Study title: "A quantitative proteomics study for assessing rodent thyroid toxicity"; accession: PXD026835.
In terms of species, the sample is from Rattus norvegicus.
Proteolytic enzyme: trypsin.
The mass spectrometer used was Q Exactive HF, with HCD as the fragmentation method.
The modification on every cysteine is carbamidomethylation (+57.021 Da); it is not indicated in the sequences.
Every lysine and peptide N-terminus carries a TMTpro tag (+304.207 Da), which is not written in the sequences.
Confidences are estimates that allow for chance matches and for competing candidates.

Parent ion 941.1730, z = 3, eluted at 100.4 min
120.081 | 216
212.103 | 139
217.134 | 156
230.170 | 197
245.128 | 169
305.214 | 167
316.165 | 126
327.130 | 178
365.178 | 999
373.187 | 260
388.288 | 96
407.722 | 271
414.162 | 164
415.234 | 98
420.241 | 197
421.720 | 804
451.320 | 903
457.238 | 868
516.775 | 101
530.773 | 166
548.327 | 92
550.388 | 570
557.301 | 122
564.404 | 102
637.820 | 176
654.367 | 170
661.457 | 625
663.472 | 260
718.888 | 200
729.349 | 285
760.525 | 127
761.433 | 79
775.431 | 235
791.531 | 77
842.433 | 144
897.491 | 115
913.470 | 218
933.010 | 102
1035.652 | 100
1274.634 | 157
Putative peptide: DHGDLAFVDVPNDSPFQIVK
Estimated probability: 99%
Calculated monoisotopic mass: 2820.4943 Da; Precursor mass error: +1.0 ppm; Explained intensity: 73%; Organism: Rattus norvegicus; Observed mass: 2820.497 Da; Order taken from the database: G3-D4, V8-D9, V10-S14, P15-F16
Peak identities:
451.320	y1
550.388	y2
663.472	y3
791.531	y4
1035.652	y6
420.241	b1
557.301	b2
729.349	b4
365.178	b4²⁺
842.433	b5
421.720	b5²⁺
913.470	b6
457.238	b6²⁺
530.773	b7²⁺
1274.634	b9
637.820	b9²⁺
212.103	internal PN
217.134	internal PF-CO
245.128	internal PF
327.130	internal PND
373.187	internal PFQ
414.162	internal PNDS
120.081	Imm-F
305.214	whole tag